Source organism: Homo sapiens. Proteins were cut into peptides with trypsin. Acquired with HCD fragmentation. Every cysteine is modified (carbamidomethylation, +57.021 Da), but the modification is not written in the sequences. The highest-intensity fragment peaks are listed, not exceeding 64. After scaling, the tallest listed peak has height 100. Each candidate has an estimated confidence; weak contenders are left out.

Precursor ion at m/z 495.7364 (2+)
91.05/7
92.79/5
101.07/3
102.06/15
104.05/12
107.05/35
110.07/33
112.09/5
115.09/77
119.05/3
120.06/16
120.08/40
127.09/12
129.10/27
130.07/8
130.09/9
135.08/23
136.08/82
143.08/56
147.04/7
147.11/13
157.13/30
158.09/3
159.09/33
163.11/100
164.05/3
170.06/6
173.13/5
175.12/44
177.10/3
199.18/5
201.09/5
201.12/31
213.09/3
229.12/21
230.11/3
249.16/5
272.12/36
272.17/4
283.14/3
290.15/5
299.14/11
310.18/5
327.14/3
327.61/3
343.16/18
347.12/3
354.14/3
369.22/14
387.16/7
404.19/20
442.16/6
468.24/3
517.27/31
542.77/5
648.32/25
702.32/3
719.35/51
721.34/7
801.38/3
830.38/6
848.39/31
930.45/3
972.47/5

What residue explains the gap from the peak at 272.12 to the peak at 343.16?
Observed difference: 71.04. Matching residue: alanine (A). Residue mass: 71.04.

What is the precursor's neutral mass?
That works out to 989.458 Da: (m/z − 1.00728) × 2.

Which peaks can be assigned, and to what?
y1 +R = 175.12 | y2 +D = 290.15 | y3 +N = 404.19 | y4 +L = 517.27 | y6 +AM = 719.35 | y7 +E = 848.39 | b1 +[+43.0058]-V = 143.08 | b2 +E = 272.12 | b3 +A = 343.16 | y1-NH3 = 158.09 | y3-NH3 = 387.16 | y6-NH3 = 702.32 | y7-H2O = 830.38 | a1 = 115.09 | imm E = 102.06 | imm M = 104.05 | imm R-NH3 = 112.09

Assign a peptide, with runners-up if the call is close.
[+43.0058]-VEAMLNDR
Est. probability: 0.99